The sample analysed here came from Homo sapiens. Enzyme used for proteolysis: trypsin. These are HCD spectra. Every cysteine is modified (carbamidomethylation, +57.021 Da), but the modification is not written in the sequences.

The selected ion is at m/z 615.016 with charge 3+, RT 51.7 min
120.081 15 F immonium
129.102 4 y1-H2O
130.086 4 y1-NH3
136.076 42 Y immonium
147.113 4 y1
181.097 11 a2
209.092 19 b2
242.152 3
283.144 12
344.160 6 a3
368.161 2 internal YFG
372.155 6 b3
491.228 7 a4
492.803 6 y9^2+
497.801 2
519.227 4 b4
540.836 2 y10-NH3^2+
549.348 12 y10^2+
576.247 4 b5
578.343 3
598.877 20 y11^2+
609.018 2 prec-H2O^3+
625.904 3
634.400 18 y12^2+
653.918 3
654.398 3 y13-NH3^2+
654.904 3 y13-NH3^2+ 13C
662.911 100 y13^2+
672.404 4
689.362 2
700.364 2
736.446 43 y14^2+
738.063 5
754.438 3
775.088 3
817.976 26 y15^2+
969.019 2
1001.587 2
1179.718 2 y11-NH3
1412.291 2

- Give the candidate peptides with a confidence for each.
  (-17.03)-QPYFGAVIGRVANRIAK
Conf.: 0.99